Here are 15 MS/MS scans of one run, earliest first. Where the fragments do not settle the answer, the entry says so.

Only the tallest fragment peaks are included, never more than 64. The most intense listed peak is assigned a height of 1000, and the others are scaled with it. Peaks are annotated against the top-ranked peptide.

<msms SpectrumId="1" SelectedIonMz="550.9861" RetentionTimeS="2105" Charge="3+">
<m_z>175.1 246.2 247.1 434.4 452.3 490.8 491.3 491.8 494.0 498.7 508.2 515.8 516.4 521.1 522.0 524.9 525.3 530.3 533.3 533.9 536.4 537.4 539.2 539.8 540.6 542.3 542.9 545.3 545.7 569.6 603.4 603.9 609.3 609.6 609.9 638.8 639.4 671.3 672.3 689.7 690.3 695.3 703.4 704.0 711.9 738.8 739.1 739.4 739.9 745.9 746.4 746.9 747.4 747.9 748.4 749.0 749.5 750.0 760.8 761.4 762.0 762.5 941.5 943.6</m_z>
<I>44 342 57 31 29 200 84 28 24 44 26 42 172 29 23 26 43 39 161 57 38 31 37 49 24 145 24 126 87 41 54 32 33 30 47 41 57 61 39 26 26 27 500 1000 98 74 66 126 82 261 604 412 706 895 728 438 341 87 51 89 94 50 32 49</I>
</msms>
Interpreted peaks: 175.1 = y1 | 246.2 = y2 | 434.4 = b1 | 490.8 = b3(2+) | 545.3 = prec-18(3+) | 603.4 = b5(2+) | 609.3 = y8(2+) | 671.3 = y6 | 703.4 = b7(2+) | 739.1 = b8(2+)
Plausible peptides:
1. (+304.21)-ENK(+304.21)PQAEAR (very likely)
Elemental formula: C58[13C]14H121N17[15N]4O22
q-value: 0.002
Protein match: Formyltetrahydrofolate deformylase (purU, A0A291QAR4)

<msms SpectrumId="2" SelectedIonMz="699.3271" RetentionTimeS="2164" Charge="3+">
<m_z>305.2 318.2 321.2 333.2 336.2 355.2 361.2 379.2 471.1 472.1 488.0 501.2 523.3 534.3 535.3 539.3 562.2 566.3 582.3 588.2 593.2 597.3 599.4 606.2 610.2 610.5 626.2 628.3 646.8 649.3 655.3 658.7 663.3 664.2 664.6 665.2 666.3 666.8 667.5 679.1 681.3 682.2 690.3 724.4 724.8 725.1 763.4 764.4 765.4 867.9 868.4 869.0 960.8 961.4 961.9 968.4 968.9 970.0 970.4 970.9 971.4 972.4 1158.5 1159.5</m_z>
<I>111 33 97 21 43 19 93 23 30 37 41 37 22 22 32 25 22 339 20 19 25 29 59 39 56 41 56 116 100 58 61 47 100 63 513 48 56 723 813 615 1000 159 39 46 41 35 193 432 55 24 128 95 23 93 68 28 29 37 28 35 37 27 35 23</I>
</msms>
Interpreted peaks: no ion series assigned
Plausible peptides: unassigned

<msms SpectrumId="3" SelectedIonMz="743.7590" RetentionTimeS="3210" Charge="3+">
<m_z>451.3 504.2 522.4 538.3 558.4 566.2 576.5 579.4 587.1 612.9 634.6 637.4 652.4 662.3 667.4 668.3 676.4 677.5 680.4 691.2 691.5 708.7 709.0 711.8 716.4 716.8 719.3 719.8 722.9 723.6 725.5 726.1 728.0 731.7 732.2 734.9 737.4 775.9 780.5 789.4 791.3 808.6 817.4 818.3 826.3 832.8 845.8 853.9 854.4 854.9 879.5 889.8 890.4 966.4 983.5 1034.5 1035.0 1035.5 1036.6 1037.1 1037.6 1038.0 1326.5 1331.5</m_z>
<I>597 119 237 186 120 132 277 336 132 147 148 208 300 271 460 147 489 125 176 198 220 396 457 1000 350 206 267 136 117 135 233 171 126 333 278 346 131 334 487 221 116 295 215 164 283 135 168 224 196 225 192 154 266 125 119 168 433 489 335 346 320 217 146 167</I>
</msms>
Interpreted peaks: no ion series assigned
Plausible peptides: no reliable match

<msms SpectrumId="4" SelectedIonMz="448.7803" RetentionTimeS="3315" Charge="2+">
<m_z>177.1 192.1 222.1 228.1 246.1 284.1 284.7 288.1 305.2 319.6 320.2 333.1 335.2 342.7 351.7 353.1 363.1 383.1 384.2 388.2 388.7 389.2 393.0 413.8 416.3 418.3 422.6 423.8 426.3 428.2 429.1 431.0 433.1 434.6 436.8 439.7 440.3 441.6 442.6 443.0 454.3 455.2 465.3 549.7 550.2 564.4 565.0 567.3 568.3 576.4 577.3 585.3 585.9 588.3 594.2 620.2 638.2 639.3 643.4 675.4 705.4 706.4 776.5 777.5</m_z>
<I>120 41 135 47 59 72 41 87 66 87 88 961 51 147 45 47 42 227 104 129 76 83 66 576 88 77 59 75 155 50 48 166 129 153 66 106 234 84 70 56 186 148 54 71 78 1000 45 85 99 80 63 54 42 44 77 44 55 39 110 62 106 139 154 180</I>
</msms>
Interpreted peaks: no ion series assigned
Plausible peptides: not identified

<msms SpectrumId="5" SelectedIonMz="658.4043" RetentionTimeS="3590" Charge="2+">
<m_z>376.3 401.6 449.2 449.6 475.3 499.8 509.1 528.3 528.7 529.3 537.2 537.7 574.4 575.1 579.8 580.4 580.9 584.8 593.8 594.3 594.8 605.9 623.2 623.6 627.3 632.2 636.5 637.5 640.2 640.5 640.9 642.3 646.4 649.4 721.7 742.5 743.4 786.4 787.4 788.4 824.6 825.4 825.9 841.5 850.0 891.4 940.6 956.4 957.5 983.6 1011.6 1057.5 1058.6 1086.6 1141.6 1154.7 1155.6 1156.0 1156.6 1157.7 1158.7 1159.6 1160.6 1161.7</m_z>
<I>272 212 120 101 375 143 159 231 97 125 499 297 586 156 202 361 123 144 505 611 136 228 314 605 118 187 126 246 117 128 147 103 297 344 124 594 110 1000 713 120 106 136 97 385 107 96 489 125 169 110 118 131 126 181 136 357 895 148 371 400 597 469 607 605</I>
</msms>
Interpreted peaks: 376.3 = b1 | 574.4 = b3 | 627.3 = b4-18 | 649.4 = prec-18(2+) | 742.5 = y7 | 743.4 = y7 13C | 940.6 = y9 | 1141.6 = b9
Plausible peptides:
1. (+304.21)-APTAAALLQR (long shot)

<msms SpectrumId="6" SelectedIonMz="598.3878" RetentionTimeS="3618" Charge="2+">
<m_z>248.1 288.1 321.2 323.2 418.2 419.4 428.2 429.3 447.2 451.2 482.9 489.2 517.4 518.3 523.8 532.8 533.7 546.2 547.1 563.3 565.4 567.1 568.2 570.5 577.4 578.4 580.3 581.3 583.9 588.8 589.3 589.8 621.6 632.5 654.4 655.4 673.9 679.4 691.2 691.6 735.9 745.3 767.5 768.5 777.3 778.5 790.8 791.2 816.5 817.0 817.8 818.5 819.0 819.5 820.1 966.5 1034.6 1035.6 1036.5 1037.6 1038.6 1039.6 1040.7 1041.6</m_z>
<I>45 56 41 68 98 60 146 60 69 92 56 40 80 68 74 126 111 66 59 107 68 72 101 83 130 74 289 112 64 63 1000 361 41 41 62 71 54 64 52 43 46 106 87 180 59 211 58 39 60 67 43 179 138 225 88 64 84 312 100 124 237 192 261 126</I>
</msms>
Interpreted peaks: no ion series assigned
Plausible peptides: none found

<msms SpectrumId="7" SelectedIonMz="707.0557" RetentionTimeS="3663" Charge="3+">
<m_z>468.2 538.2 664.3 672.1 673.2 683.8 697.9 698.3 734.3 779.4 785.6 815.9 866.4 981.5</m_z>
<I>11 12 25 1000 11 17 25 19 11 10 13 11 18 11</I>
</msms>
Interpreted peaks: no ion series assigned
Plausible peptides: no peptide assigned

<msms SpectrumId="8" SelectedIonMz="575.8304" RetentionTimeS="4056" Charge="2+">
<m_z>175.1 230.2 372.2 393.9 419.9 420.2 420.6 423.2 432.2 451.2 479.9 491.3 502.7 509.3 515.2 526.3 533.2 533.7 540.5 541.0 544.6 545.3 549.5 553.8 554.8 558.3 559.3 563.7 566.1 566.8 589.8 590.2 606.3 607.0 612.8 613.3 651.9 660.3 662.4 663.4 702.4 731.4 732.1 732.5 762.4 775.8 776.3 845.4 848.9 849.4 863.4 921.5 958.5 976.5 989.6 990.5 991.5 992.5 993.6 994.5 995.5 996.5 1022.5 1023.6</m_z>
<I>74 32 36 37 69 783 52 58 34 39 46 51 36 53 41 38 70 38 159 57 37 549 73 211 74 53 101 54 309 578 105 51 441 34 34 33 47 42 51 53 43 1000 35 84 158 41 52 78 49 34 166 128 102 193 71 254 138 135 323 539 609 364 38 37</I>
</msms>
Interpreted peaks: 175.1 = y1 | 372.2 = y3-17 | 420.2 = b1 | 545.3 = y5 | 566.8 = prec-18(2+) | 606.3 = b2 | 663.4 = b3 | 731.4 = y6 | 762.4 = b4 | 845.4 = b5-18 | 863.4 = b5 | 958.5 = b6-18 | 976.5 = b6
Plausible peptides:
1. (+304.21)-DWGVTIR (very likely)
Elemental formula: C46[13C]7H84N12[15N]2O14

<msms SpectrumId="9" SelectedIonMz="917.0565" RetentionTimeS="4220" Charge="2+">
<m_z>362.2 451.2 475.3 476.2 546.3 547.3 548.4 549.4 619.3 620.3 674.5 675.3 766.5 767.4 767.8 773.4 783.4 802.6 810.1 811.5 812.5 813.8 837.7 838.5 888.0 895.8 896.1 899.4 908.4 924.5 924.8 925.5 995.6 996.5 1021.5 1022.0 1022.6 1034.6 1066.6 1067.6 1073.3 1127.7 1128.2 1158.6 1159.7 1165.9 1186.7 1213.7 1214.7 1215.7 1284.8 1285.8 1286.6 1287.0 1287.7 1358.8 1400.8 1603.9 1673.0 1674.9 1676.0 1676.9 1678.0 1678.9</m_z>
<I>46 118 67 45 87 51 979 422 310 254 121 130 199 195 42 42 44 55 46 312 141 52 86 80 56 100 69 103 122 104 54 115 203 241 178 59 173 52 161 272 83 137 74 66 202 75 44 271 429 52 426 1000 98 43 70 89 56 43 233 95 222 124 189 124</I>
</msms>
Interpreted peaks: no ion series assigned
Plausible peptides: no reliable match

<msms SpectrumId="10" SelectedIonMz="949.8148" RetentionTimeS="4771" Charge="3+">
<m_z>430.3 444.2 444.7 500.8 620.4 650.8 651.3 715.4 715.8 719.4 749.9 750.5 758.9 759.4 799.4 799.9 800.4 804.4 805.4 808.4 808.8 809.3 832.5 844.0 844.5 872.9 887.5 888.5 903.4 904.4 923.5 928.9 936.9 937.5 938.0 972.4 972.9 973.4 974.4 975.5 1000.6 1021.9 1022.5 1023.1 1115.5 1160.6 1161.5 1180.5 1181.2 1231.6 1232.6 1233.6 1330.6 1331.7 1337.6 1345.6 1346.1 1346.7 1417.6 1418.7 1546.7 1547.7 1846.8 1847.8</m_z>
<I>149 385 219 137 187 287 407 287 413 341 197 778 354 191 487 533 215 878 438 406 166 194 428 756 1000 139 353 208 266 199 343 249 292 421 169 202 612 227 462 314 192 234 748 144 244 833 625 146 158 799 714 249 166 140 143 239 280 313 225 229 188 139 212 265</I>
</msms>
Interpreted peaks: no ion series assigned
Plausible peptides: none found

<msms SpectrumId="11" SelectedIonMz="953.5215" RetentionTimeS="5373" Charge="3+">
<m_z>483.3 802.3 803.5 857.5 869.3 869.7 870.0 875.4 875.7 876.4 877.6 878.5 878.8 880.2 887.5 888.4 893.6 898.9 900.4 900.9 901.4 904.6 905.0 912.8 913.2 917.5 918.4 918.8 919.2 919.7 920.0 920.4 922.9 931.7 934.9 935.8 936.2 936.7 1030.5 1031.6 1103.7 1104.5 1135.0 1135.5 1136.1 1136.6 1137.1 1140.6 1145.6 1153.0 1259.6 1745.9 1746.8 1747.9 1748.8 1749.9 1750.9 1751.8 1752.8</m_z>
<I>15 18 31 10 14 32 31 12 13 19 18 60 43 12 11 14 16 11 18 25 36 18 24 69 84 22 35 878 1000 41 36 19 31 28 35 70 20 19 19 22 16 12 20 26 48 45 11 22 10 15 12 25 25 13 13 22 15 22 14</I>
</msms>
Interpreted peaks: no ion series assigned
Plausible peptides: no confident match

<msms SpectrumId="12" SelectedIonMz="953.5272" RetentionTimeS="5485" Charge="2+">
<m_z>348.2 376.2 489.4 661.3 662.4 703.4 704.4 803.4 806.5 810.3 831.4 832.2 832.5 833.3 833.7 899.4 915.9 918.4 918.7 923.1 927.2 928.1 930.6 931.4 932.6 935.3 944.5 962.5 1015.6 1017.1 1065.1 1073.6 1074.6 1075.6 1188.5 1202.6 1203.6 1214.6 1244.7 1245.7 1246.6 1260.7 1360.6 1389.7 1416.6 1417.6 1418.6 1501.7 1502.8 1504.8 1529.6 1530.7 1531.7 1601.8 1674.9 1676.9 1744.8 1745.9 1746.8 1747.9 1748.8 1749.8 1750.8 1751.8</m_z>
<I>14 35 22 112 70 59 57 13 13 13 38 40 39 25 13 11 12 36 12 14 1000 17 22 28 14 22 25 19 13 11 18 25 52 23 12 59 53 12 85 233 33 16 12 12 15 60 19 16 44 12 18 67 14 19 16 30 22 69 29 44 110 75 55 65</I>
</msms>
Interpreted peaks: no ion series assigned
Plausible peptides: no reliable match

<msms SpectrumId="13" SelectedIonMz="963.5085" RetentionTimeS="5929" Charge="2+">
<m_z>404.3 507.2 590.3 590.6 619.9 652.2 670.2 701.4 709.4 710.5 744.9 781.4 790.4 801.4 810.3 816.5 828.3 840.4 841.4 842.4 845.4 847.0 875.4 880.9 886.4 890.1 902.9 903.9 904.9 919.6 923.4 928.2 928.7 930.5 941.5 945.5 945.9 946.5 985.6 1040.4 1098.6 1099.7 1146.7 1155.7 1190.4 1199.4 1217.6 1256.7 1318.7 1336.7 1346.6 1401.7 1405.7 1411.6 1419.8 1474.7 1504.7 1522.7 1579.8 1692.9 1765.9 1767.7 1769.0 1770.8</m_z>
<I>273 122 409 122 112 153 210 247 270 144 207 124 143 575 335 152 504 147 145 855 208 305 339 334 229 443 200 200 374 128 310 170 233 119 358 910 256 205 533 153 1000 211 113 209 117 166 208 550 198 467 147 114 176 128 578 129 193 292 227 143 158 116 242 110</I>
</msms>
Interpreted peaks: no ion series assigned
Plausible peptides: not identified

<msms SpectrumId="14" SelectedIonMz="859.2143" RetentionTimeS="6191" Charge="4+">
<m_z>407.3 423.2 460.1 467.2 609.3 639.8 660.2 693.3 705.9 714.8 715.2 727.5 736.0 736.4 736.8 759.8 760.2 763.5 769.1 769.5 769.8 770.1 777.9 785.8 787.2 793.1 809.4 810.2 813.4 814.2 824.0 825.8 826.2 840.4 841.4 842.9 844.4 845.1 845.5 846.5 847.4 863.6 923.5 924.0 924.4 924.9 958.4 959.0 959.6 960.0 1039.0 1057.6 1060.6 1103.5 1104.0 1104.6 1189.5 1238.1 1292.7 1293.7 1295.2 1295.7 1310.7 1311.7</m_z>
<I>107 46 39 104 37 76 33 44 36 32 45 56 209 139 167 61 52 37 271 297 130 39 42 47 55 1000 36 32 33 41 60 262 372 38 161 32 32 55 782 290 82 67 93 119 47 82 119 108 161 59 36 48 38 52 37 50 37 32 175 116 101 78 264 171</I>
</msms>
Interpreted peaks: no ion series assigned
Plausible peptides: no peptide assigned

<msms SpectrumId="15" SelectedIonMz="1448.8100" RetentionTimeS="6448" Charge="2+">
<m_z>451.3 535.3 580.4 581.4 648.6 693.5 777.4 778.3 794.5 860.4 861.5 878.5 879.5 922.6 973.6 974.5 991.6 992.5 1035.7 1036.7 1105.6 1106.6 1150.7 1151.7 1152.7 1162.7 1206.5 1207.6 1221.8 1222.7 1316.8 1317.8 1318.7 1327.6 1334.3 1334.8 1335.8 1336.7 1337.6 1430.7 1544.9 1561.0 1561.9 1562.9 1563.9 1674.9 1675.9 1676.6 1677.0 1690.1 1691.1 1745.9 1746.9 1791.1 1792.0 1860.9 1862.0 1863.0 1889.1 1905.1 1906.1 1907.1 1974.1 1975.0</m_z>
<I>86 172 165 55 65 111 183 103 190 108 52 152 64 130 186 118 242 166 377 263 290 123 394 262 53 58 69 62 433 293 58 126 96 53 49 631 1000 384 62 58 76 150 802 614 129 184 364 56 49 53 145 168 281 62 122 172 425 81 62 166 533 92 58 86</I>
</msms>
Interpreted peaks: no ion series assigned
Plausible peptides: no confident match

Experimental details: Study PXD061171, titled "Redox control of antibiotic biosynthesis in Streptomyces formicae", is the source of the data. Origin (species): Streptomyces formicae. Sample details: material: whole-cell biomass; medium: SFM agar; time: 5 days growth. The protease used was trypsin. The mass spectrometer used was Orbitrap Eclipse, with CID as the fragmentation method. Expect fragment mass errors of up to 0.5 m/z.